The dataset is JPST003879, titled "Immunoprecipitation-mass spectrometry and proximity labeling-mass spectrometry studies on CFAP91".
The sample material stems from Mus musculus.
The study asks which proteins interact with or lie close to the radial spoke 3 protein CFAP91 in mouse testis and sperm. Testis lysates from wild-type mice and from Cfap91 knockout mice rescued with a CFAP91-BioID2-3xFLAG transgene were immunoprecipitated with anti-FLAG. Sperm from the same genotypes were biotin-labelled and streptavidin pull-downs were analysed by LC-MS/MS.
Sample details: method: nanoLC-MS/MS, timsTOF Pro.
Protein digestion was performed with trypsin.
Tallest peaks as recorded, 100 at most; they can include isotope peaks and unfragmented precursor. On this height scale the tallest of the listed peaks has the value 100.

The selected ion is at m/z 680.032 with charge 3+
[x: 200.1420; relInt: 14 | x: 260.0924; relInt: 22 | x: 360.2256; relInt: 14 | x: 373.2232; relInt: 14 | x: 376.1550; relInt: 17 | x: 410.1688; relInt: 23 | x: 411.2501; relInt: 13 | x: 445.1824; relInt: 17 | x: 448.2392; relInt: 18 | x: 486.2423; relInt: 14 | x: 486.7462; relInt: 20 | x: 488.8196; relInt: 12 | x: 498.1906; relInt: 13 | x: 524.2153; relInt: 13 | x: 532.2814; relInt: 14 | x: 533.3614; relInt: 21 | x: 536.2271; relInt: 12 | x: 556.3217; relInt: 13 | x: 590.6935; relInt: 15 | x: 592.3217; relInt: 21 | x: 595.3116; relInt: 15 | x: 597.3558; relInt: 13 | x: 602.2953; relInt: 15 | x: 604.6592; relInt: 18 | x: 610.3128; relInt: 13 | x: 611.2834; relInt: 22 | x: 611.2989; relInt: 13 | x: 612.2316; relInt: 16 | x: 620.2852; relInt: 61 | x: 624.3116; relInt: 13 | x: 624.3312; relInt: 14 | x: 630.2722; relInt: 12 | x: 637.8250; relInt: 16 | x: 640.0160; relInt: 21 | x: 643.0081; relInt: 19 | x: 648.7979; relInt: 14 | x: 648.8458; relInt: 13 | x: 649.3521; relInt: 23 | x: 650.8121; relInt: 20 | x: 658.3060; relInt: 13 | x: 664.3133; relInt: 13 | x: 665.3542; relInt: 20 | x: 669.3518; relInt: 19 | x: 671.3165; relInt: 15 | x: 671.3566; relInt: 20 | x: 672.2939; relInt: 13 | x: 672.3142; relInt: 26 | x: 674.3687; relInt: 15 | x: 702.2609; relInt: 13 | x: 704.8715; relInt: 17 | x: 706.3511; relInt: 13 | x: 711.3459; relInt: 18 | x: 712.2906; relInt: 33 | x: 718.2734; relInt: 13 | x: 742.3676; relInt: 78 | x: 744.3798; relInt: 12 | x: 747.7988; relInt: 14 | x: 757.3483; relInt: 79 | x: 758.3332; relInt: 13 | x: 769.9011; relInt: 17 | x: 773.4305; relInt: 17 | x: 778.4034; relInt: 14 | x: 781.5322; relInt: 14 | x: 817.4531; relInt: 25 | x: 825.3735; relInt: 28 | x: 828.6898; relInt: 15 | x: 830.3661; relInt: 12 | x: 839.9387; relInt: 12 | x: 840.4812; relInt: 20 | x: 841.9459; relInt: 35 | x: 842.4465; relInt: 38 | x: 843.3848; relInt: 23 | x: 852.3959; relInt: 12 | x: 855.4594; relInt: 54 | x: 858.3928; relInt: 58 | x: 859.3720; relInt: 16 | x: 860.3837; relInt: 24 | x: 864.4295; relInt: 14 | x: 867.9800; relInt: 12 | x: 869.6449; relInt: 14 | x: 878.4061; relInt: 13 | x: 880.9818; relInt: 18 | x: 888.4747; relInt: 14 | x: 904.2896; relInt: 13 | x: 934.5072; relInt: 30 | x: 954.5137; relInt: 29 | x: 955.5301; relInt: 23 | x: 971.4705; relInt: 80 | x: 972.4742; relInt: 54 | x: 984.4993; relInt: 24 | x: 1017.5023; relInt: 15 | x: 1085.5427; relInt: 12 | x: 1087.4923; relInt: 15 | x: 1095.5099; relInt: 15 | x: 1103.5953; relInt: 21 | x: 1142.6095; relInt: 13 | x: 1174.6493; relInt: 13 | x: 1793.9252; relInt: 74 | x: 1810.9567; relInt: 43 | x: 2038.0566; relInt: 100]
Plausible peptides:
#1 [Carbamidomethyl]-GLQKEEIVLLTHGDSVDK [0.65]
#2 something unlisted [0.35]
Measured neutral mass: 2037.074 Da
Identified fragments: a2 at 200.1420, y4 at 448.2392, y9++ at 486.2423, y11++ at 592.3217, b5-H2O at 595.3116, y6 at 620.2852, prec-NH3+++ at 674.3687, y13-NH3++ at 704.8715, b6 at 742.3676, y7 at 757.3483, y15++ at 841.9459, y15++ isotope at 842.4465, b7 at 855.4594, y8 at 858.3928, b8 at 954.5137, y9 at 971.4705, y9 isotope at 972.4742, y16-NH3 at 1793.9252, y16 at 1810.9567